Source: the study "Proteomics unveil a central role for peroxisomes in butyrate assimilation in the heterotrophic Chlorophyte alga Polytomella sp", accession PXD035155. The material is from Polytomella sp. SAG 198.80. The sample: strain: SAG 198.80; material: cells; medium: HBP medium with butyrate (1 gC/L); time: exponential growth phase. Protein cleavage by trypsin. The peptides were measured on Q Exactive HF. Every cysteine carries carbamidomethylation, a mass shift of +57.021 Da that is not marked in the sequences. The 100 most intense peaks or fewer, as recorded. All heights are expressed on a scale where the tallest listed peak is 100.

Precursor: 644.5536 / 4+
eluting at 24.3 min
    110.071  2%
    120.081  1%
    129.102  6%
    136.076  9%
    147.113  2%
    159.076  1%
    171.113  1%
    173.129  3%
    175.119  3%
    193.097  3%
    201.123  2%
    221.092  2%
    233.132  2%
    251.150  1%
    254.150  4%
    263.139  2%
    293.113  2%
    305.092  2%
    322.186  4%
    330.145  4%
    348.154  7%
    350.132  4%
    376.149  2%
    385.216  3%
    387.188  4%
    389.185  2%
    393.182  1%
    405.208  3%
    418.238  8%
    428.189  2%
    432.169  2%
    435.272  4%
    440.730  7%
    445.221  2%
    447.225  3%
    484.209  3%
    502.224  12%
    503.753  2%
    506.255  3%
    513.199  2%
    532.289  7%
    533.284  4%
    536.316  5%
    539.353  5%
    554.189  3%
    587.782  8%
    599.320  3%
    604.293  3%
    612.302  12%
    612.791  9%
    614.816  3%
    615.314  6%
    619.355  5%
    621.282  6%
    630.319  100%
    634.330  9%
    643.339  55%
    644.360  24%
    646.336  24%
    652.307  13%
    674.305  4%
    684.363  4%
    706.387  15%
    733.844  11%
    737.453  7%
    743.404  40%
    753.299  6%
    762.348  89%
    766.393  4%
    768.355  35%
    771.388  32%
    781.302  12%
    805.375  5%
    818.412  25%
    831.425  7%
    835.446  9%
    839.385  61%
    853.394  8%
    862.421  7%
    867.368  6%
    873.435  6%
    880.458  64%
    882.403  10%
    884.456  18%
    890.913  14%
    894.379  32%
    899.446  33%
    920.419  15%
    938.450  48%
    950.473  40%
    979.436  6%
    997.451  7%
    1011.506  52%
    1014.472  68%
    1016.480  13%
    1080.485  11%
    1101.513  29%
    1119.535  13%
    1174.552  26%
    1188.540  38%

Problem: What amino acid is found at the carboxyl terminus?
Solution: Lysine (K).

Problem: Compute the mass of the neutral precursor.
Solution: 2574.185 Da, where the mass equals 4 times (m/z − 1.00728).

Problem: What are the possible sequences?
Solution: LKETYCGSIGYEYMHIPDRDK (prob. 0.99)

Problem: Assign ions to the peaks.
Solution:
immonium H 110.071
y1-H2O 129.102
immonium Y 136.076
y1 147.113
internal IG 171.113
internal SI-CO 173.129
internal GY-CO 193.097
internal SI 201.123
internal GY 221.092
internal HI 251.150
internal YE 293.113
internal CGS 305.092
internal GYE 350.132
b6-H2O++ 389.185
y3 418.238
internal YMH 432.169
y7++ 440.730
y8++ 506.255
internal GYEY 513.199
internal ETYC 554.189
y9++ 587.782
y5-H2O 612.302
y5 630.319
y10++ 652.307
y11++ 733.844
y6 743.404
y12++ 762.348
b14-H2O++ 839.385
y14-H2O++ 853.394
y14++ 862.421
y7 880.458
y15-NH3++ 882.403
y15++ 890.913
y8 1011.506
y9 1174.552